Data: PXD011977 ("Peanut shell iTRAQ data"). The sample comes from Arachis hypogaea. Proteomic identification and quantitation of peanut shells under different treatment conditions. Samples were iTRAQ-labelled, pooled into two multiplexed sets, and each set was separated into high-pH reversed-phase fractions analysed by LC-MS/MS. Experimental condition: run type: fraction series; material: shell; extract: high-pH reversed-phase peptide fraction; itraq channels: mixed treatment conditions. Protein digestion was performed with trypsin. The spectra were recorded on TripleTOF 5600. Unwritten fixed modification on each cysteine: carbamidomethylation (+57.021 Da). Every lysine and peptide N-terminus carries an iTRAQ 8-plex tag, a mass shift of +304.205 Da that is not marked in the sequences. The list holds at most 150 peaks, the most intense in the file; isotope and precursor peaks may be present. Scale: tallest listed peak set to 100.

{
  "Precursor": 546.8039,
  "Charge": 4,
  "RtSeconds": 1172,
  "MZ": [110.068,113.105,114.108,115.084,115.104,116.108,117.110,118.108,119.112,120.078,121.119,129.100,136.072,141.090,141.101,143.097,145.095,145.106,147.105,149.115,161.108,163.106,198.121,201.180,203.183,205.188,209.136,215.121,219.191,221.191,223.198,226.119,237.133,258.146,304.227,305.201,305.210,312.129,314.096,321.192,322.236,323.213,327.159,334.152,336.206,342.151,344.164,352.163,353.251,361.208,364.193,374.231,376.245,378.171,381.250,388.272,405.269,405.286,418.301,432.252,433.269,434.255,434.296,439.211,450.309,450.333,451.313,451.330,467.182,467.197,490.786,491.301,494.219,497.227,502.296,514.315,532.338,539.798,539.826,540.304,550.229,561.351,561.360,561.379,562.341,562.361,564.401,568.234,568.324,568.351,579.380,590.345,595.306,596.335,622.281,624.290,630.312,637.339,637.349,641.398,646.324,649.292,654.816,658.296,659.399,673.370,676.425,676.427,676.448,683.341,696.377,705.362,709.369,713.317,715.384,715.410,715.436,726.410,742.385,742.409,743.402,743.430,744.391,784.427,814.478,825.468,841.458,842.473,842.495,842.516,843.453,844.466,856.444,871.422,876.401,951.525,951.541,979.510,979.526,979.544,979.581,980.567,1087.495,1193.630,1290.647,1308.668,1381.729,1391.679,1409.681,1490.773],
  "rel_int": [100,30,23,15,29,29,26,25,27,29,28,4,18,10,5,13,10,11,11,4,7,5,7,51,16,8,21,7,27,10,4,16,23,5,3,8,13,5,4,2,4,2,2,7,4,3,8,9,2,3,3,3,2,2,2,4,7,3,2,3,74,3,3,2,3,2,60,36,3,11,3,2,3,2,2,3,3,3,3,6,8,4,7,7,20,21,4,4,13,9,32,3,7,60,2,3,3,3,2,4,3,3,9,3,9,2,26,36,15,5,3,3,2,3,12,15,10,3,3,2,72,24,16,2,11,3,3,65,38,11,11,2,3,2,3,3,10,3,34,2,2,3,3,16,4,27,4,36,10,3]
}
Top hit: QYFVHVDDTVPQK
Certainty: 0.99
Alternative assignments: none
Molecular formula: C86[13C]14H154N24[15N]2O28; Monoisotopic mass: 2183.1836 Da; Precursor error: +1.3 ppm; Share of listed intensity explained: 55%; Bonds covered: 12 of 12; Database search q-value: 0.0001
Peak identities: immonium H (110.068) | reporter ion (113.105) | reporter ion (114.108) | reporter ion (115.104) | reporter ion (116.108) | reporter ion (117.110) | reporter ion (118.108) | reporter ion (119.112) | reporter ion (121.119) | internal PQ (226.119) | internal VH (237.133) | tag ion (305.210) | internal HVD (352.163) | a1 (405.269) | b1 (433.269) | y1-NH3 (434.296) | y1 (451.313) | b6^2 (539.798) | y2-NH3 (562.341) | a2 (568.351) | y2 (579.380) | b2 (596.335) | b8-NH3^2 (646.324) | b8^2 (654.816) | y3-NH3 (659.399) | y3 (676.427) | b9^2 (705.362) | a3 (715.410) | b3 (743.402) | a4 (814.478) | b4 (842.473) | b5 (979.526) | b7 (1193.630) | b8-H2O (1290.647) | b8 (1308.668) | b9-H2O (1391.679) | b9 (1409.681) | b10-H2O (1490.773)